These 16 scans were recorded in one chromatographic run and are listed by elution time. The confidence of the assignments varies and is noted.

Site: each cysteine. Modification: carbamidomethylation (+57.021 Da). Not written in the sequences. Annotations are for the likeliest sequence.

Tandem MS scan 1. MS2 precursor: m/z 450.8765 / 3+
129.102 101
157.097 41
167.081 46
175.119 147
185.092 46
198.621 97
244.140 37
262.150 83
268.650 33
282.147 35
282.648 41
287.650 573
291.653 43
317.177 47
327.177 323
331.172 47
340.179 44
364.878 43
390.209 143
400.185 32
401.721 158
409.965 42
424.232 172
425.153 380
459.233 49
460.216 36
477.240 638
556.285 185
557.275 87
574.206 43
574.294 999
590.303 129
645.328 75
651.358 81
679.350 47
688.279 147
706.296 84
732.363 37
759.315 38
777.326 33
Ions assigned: 157.097 [internal PS-28] | 167.081 [internal PS-18] | 175.119 [y1] | 185.092 [internal PS] | 244.140 [b2] | 262.150 [y2] | 287.650 [y5^2] | 327.177 [b3-98] | 340.179 [b7-98^2] | 390.209 [y3] | 400.185 [internal PSQS] | 424.232 [b4-98] | 425.153 [b3] | 459.233 [y4-18] | 460.216 [y4-17] | 477.240 [y4] | 556.285 [y5-18] | 574.294 [y5] | 645.328 [y6] | 679.350 [b7-98] | 688.279 [b6-18] | 706.296 [b6] | 732.363 [y7] | 759.315 [b7-18] | 777.326 [b7]
Top hit: SRT[Phospho]PPSAPSQSR (strong, 90%); S[Phospho]RTPPSAPSQSR (very weak, 10%)
Too few site-determining ions to place the modification firmly.
Explained intensity: 81%
Bonds covered: 9 of 11
Organism: Homo sapiens

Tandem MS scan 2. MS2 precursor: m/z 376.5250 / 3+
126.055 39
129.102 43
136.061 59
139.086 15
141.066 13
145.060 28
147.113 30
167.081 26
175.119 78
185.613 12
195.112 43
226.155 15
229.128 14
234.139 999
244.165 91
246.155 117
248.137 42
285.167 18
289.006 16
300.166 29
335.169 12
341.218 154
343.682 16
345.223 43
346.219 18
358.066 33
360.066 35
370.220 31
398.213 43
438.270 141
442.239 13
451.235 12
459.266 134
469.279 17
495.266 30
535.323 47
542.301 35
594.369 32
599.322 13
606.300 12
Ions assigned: 129.102 [y1-18] | 147.113 [y1] | 226.155 [y2-18] | 244.165 [y2] | 248.137 [b5-98^2] | 341.218 [y3] | 398.213 [b4-98] | 438.270 [y4] | 442.239 [b9-98^2] | 495.266 [b5-98] | 535.323 [y5]
Top hit: RTAS[Phospho]PPPPPK (strong, 95%)
Explained intensity: 25%
Bonds covered: 5 of 9
Organism: Homo sapiens

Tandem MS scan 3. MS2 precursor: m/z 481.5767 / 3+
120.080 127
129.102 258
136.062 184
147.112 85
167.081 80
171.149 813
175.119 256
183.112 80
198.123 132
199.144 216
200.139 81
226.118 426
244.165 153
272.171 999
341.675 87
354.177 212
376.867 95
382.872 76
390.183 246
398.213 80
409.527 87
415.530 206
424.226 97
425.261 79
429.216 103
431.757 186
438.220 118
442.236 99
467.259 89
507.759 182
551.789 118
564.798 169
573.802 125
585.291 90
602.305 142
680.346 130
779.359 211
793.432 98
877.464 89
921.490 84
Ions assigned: 171.149 [a2] | 175.119 [y1] | 199.144 [b2] | 272.171 [y2] | 354.177 [internal PQQ] | 415.530 [y10^3] | 442.236 [y4-98] | 467.259 [internal PQQI] | 573.802 [y10-98^2] | 680.346 [y6-98] | 793.432 [y7-98] | 921.490 [y8-98]
Top hit: VVPQQITHTS[Phospho]PR (strong, 85%); VVPQQITHT[Phospho]SPR (very weak, 10%)
Too few site-determining ions to place the modification firmly.
Explained intensity: 46%
Bonds covered: 3 of 11
Organism: Homo sapiens

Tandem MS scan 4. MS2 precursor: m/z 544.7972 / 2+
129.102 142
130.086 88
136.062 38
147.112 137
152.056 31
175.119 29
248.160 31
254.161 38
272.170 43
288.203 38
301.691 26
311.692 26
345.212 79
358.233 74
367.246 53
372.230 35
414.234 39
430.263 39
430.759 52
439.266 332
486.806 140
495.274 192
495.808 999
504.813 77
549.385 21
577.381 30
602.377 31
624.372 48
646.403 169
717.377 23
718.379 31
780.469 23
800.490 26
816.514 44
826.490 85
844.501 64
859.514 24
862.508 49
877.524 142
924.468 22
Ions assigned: 129.102 [y1-18] | 130.086 [y1-17] | 147.112 [y1] | 248.160 [y2] | 254.161 [internal PR] | 345.212 [y3] | 367.246 [b3] | 372.230 [b7-98^2] | 414.234 [y4-98] | 439.266 [y8-98^2] | 495.808 [precursor-98^2] | 549.385 [a5] | 577.381 [b5] | 624.372 [y6-98] | 646.403 [b6-98] | 780.469 [y7-98] | 844.501 [b8-98] | 877.524 [y8-98] | 924.468 [b8-18]
Top hit: IPRPLS[Phospho]PTK (weak, 60%); LPRPLS[Phospho]PTK (very weak, 35%)
I/L variants: identical fragment masses.

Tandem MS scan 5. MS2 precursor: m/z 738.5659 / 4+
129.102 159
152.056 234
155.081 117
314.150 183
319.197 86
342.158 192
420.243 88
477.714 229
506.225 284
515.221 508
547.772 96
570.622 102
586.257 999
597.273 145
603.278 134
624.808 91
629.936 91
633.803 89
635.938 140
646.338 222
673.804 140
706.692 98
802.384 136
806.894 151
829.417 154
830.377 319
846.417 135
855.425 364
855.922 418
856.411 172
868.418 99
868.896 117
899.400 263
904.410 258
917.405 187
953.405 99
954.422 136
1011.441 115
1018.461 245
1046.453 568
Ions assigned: 129.102 [y1-18] | 155.081 [internal PG] | 319.197 [y3] | 342.158 [b7^2] | 420.243 [y4] | 515.221 [b5] | 586.257 [b6] | 635.938 [y17^3] | 646.338 [y6] | 802.384 [y8-98] | 830.377 [b8] | 899.400 [b9-18] | 904.410 [y17-98^2] | 917.405 [b9] | 953.405 [y17^2] | 1018.461 [a10] | 1046.453 [b10]
Top hit: RGEGDAPFSEPGTTS[Phospho]TQRPSS[Phospho]PETATK (very weak, 20%); RGEGDAPFSEPGT[Phospho]TSTQRPSS[Phospho]PETATK (very weak, 15%); RGEGDAPFSEPGTTSTQRPS[Phospho]S[Phospho]PETATK (very weak, 15%); RGEGDAPFSEPGTT[Phospho]STQRPSS[Phospho]PETATK (very weak, 10%)
Too few site-determining ions to place the modification firmly.

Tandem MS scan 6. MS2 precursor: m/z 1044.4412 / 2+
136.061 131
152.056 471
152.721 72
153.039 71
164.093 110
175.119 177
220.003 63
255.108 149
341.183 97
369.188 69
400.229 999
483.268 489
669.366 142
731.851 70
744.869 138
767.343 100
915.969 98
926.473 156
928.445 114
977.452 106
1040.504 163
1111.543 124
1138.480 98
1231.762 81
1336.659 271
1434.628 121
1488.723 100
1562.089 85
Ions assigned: 175.119 [y1] | 255.108 [b3-18] | 400.229 [y3] | 483.268 [y4-98] | 669.366 [y6-98] | 767.343 [y6] | 926.473 [y8-98] | 1040.504 [y9-98] | 1111.543 [y10-98] | 1138.480 [y9] | 1336.659 [y12-98] | 1434.628 [y12]
Top hit: QGSITS[Phospho]PQANEQSVT[Phospho]PQR (weak, 45%); QGS[Phospho]ITSPQANEQSVT[Phospho]PQR (very weak, 35%)
Too few site-determining ions to place the modification firmly.

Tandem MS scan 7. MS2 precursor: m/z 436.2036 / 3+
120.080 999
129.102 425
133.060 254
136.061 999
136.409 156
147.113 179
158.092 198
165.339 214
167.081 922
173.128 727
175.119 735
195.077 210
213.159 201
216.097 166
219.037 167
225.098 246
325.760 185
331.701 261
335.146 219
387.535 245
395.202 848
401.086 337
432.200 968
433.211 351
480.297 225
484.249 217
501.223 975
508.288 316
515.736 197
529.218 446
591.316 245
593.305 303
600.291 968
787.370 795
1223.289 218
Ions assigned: 158.092 [y1-17] | 175.119 [y1] | 225.098 [b2] | 335.146 [y2] | 395.202 [b4] | 432.200 [y3] | 501.223 [y4-98] | 508.288 [b5] | 591.316 [b6-18] | 600.291 [y5-98]
Top hit: HSLGLTVS[Phospho]PCR (very strong, 99%)
Explained intensity: 38%
Bonds covered: 6 of 10
Organism: Homo sapiens

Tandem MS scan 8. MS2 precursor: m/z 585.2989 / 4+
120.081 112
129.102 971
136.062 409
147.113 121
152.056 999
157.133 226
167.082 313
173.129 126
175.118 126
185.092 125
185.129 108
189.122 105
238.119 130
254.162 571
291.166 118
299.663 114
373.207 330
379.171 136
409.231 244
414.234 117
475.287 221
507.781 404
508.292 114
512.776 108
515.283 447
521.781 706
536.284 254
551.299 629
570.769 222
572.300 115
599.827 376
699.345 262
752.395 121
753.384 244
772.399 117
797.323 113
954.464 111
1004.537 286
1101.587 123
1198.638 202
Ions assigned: 120.081 [imm F] | 129.102 [y1-18] | 147.113 [y1] | 254.162 [b2] | 291.166 [y3] | 379.171 [internal PSGH] | 475.287 [y5] | 521.781 [b11-98^2] | 536.284 [b6-98] | 551.299 [y11^2] | 570.769 [b11^2] | 599.827 [y12^2] | 753.384 [b16-98^2] | 1004.537 [y10] | 1101.587 [y11] | 1198.638 [y12]
Top hit: RPS[Phospho]AAAKPSGHPPPGDFIALGSK (moderate, 80%); RPSAAAKPS[Phospho]GHPPPGDFIALGSK (very weak, 5%)
Too few site-determining ions to place the modification firmly.
Organism: Homo sapiens

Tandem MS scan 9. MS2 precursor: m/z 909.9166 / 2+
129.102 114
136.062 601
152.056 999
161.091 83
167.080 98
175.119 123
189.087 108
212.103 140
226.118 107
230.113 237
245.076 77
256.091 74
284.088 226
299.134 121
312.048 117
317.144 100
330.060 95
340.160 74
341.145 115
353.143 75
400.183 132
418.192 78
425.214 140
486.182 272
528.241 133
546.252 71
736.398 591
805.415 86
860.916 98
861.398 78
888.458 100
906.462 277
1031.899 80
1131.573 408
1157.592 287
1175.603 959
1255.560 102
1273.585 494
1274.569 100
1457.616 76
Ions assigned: 161.091 [a2] | 175.119 [y1] | 189.087 [b2] | 212.103 [internal QT-18] | 226.118 [internal QP] | 230.113 [internal QT] | 299.134 [b3-18] | 317.144 [b3] | 400.183 [b4-18] | 418.192 [b4] | 425.214 [y3] | 528.241 [b5-18] | 546.252 [b5] | 736.398 [y6] | 805.415 [y7-98] | 860.916 [precursor-98^2] | 906.462 [y8-98] | 1175.603 [y11-98] | 1255.560 [y11-18] | 1273.585 [y11]
Top hit: TSQTQPTATS[Phospho]PLTSYR (strong, 95%)
Explained intensity: 51%
Bonds covered: 7 of 15
Organism: Homo sapiens

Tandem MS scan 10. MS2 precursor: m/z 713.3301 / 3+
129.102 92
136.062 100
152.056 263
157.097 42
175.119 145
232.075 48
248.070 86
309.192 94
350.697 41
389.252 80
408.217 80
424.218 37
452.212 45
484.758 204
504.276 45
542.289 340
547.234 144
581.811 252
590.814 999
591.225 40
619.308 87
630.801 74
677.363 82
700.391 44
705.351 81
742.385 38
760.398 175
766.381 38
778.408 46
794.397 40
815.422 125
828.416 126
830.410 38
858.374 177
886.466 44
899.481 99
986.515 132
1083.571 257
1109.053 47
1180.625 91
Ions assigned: 175.119 [y1] | 484.758 [y8-18^2] | 542.289 [y9^2] | 581.811 [y10-18^2] | 590.814 [y10^2] | 986.515 [y8] | 1083.571 [y9] | 1180.625 [y10]
Top hit: S[Phospho]VLGPVS[Phospho]TGPPPVNKPEM[Oxidation]R (weak, 40%); S[Phospho]VLGPVST[Phospho]GPPPVNKPEM[Oxidation]R (very weak, 10%); SVLGPVS[Phospho]T[Phospho]GPPPVNKPEM[Oxidation]R (very weak, 10%)
Too few site-determining ions to place the modification firmly.

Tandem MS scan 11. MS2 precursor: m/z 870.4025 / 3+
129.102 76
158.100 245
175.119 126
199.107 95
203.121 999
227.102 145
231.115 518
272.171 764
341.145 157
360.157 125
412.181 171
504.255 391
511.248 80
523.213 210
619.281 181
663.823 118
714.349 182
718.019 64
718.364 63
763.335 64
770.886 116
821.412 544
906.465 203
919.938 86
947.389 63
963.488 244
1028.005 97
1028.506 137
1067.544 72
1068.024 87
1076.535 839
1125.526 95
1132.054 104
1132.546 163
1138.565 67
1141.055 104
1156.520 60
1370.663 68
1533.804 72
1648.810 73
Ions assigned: 175.119 [y1] | 199.107 [internal TP] | 203.121 [a2] | 227.102 [internal EP] | 231.115 [b2] | 272.171 [y2] | 341.145 [internal PEN] | 360.157 [b3] | 412.181 [internal PENA] | 504.255 [y4-98] | 511.248 [internal PENAV] | 619.281 [y5-98] | 663.823 [y11-98^2] | 714.349 [y12-98^2] | 763.335 [y12^2] | 770.886 [y13-98^2] | 821.412 [y14-98^2] | 906.465 [y16-98^2] | 919.938 [y15^2] | 963.488 [y17-98^2] | 1028.005 [y18-98^2] | 1028.506 [y18-98^2+i] | 1076.535 [y19-98^2] | 1125.526 [y19^2] | 1141.055 [y20-98^2] | 1533.804 [b14-18]
Top hit: MVEPENAVTITPLRPEDDYS[Phospho]PR (very strong, 99%)
Explained intensity: 82%
Bonds covered: 6 of 21
Organism: Homo sapiens

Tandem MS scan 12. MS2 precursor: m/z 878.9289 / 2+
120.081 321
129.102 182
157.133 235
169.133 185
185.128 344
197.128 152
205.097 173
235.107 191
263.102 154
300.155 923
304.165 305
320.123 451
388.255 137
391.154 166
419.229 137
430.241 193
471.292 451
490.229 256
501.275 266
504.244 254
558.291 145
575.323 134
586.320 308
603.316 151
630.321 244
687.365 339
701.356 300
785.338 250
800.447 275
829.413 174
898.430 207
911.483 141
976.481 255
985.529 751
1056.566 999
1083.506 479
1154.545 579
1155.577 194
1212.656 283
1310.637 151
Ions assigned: 120.081 [imm F] | 129.102 [y1-18] | 157.133 [a2] | 185.128 [b2] | 205.097 [internal FG] | 235.107 [internal DF-28] | 263.102 [internal DF] | 300.155 [b3] | 304.165 [internal FGV] | 320.123 [internal DFG] | 388.255 [y3] | 471.292 [y4-98] | 504.244 [b5] | 586.320 [y5-98] | 603.316 [b6] | 687.365 [y6-98] | 785.338 [y6] | 800.447 [y7-98] | 898.430 [y7] | 985.529 [y9-98] | 1056.566 [y10-98] | 1083.506 [y9] | 1154.545 [y10] | 1212.656 [y12-98] | 1310.637 [y12]
Top hit: LADFGVAGQLTDT[Phospho]QIK (very strong, 99%)
Explained intensity: 75%
Bonds covered: 9 of 15

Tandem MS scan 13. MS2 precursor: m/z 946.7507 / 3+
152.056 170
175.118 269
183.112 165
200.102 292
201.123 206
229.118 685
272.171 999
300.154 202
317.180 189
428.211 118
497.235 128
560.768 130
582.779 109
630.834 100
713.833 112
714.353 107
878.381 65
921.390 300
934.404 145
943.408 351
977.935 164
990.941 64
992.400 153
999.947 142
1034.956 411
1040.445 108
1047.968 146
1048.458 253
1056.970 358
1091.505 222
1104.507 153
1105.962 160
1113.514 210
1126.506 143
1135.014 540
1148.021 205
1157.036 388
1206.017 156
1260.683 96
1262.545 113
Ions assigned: 175.118 [y1] | 200.102 [internal AQ] | 201.123 [a2] | 229.118 [b2] | 272.171 [y2] | 300.154 [b3] | 428.211 [b4] | 497.235 [b5-18] | 582.779 [y10-98^2] | 713.833 [y12-98^2] | 714.353 [y7-98] | 943.408 [y16-98^2] | 992.400 [y16^2] | 999.947 [y17-98^2] | 1048.458 [b18-18^2] | 1056.970 [y18-98^2] | 1105.962 [y18^2] | 1113.514 [y19-98^2] | 1157.036 [y20-98^2] | 1206.017 [y20^2] | 1262.545 [y10]
Top hit: LDAQSLNLSQEDFDRYMSGQTS[Phospho]PR (moderate, 75%); LDAQSLNLSQEDFDRYMS[Phospho]GQTSPR (very weak, 15%); LDAQSLNLSQEDFDRYMSGQT[Phospho]SPR (very weak, 5%)
Too few site-determining ions to place the modification firmly.
Organism: Homo sapiens

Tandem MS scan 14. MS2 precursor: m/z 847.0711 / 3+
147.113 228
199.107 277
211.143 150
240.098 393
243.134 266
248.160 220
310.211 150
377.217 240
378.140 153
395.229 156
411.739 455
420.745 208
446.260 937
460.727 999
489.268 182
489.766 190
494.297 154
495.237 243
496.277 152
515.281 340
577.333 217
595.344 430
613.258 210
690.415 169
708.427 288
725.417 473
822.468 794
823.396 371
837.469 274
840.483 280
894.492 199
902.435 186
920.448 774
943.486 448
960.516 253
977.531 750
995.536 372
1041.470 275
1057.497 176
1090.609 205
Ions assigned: 147.113 [y1] | 199.107 [b2] | 211.143 [internal PL] | 243.134 [internal LE] | 248.160 [y2] | 310.211 [internal PLV] | 378.140 [internal PLS[Phospho]] | 395.229 [internal PSPL] | 411.739 [y8-98^2] | 446.260 [y4] | 460.727 [y8^2] | 494.297 [internal PSPLV] | 495.237 [y9-98^2] | 496.277 [b5] | 515.281 [y5-98] | 577.333 [b6-18] | 595.344 [b6] | 613.258 [y5] | 690.415 [b7-18] | 708.427 [b7] | 725.417 [y7-98] | 822.468 [y8-98] | 823.396 [y7] | 837.469 [b8] | 894.492 [b9] | 902.435 [y8-18] | 920.448 [y8] | 977.531 [b10-18] | 995.536 [b10] | 1090.609 [b11-18]
Top hit: TPSPLVLEGTIEQSS[Phospho]PPLS[Phospho]PTTK (strong, 90%); TPSPLVLEGTIEQS[Phospho]SPPLS[Phospho]PTTK (very weak, 5%)
Too few site-determining ions to place the modification firmly.
Explained intensity: 80%
Bonds covered: 13 of 22
Organism: Homo sapiens

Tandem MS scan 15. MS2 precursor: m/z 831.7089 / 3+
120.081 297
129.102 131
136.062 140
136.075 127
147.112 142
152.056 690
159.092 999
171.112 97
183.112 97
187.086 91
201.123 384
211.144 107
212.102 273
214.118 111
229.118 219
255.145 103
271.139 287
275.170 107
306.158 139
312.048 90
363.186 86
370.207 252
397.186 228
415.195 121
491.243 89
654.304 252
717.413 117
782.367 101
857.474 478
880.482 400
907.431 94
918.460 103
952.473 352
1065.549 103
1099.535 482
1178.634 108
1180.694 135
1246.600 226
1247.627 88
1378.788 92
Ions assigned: 129.102 [y1-18] | 136.075 [imm Y] | 147.112 [y1] | 275.170 [y2] | 717.413 [y6] | 880.482 [y7]
Top hit: NSITDS[Phospho]QMDDVEVVYTIDIQK (very weak, 20%); NS[Phospho]ITDSQMDDVEVVYTIDIQK (very weak, 20%); NSIT[Phospho]DSQMDDVEVVYTIDIQK (very weak, 15%)
Too few site-determining ions to place the modification firmly.

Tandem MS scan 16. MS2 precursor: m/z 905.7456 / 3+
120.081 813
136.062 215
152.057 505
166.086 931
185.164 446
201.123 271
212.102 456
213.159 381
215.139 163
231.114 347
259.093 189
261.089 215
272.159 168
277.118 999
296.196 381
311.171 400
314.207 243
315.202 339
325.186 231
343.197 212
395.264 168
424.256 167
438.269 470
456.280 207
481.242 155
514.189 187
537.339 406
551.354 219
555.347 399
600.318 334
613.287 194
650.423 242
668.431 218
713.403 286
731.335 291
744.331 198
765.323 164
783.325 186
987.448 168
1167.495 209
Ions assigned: 120.081 [imm F] | 166.086 [y1] | 185.164 [a2] | 201.123 [internal VT] | 212.102 [internal NP] | 213.159 [b2] | 259.093 [internal EE] | 261.089 [internal ME] | 272.159 [internal TVA] | 277.118 [y2-18] | 296.196 [b3-18] | 311.171 [internal PNV] | 314.207 [b3] | 343.197 [internal TVAA] | 395.264 [b4-18] | 537.339 [b6-18] | 555.347 [b6] | 650.423 [b7-18] | 668.431 [b7] | 1167.495 [y10]
Top hit: IVTVAAISQDSNPAT[Phospho]PNVSTNMEEF (moderate, 65%); IVTVAAISQDS[Phospho]NPATPNVSTNMEEF (very weak, 15%); IVTVAAISQDSNPATPNVS[Phospho]TNMEEF (very weak, 5%)
Too few site-determining ions to place the modification firmly.
Organism: Homo sapiens

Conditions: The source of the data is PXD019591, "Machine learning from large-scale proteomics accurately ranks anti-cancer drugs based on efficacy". organism=Homo sapiens. Sample conditions: material: cancer cell line. Peptides were produced with trypsin as the protease. Measured on Q Exactive Plus (HCD).